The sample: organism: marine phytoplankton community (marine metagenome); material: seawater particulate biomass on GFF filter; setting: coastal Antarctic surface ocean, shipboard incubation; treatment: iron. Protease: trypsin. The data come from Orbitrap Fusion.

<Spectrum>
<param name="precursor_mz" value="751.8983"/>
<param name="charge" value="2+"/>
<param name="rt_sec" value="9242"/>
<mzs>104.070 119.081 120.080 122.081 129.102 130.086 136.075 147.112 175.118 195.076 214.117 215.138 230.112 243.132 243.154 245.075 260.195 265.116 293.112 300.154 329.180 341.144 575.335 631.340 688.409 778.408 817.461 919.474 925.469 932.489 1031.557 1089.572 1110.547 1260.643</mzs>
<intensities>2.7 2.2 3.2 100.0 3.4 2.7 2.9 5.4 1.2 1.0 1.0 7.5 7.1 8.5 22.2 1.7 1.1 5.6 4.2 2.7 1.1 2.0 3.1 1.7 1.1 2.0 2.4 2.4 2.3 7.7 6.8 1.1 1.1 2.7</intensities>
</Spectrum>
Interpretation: LETQVDELSDLIK - almost certain
Modifications: none
Theoretical neutral mass: 1501.7876 Da
Error: -3.7 ppm
Bonds covered: 7 of 12
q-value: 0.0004
Residues the ladder does not order: L1-E2, T3-Q4, E7-L8, S9-L11
Peaks accounted for: y1 = 147.112, y2 = 260.195, y5 = 575.335, y7 = 817.461, y8 = 932.489, y9 = 1031.557, b2 = 243.132, y1-H2O = 129.102, y1-NH3 = 130.086, a2 = 215.138, int TQV = 329.180